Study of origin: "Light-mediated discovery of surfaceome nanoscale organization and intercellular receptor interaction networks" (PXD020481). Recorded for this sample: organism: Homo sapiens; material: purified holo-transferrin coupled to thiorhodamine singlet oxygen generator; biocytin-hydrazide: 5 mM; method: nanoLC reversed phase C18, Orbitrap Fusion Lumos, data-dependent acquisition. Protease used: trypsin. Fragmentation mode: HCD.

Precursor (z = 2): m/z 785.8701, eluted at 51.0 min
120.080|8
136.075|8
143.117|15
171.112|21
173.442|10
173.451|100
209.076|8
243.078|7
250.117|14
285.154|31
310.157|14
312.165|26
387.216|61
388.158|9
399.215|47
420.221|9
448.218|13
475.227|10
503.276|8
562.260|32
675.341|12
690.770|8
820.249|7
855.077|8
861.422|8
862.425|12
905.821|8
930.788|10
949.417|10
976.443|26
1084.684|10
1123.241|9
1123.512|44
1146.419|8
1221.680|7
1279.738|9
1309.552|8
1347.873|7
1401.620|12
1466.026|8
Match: VANYFDWISYHVG
Chance of being right: 99%
Calculated monoisotopic mass: 1569.7252 Da | Mass error: +0.3 ppm | Share of listed intensity explained: 40% | Precursor neutral mass: 1569.726 Da | Cleavage: one end was not made by the enzyme
Peak assignments: 120.080 -> immonium F, 136.075 -> immonium Y, 143.117 -> a(2), 171.112 -> b(2), 285.154 -> b(3), 312.165 -> y(3), 388.158 -> internal SYH, 420.221 -> a(4), 448.218 -> b(4), 475.227 -> y(4), 562.260 -> y(5), 675.341 -> y(6), 861.422 -> y(7), 976.443 -> y(8), 1123.512 -> y(9)